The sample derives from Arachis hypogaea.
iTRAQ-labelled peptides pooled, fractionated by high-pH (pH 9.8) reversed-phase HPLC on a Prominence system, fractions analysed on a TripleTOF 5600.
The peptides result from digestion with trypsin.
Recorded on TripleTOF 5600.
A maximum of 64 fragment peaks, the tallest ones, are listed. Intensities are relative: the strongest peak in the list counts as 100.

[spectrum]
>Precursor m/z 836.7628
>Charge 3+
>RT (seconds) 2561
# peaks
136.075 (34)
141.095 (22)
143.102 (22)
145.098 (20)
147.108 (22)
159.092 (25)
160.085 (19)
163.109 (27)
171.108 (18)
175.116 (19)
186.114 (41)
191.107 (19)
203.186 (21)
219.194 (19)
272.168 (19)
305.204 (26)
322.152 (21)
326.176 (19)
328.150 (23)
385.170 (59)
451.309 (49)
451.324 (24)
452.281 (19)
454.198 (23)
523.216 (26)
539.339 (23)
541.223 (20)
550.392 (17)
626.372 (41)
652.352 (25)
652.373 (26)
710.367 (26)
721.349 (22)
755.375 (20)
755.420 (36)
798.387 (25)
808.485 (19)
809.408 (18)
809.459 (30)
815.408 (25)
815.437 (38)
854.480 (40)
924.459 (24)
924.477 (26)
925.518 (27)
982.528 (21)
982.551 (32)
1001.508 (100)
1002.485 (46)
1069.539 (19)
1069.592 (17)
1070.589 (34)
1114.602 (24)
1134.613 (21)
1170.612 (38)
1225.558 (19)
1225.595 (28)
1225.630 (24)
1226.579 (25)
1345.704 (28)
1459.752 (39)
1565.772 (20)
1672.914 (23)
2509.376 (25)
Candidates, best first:
1. [iTRAQ8plex]-FEEVDVSDLTSGAVESGPLPR, 0.99
Elemental formula: C102[13C]7H174N27[15N]O39
Calculated monoisotopic mass: 2507.2698 Da
Precursor mass error: -1.3 ppm
Matched intensity: 20%
Cleavages seen: 12 of 20
Observed mass: 2507.267 Da
Stretches of unproven order: V4-D5, V6-D8, T10-S11, V14-E15, G17-L19
Fragment ions:
  175.116 y1
  272.168 y2
  452.281 b1
  539.339 y5
  626.372 y6
  710.367 b3
  854.480 y8
  924.459 b5
  925.518 y9
  982.528 y10
  1170.612 y12
  1225.595 b8
  1565.772 b12-H2O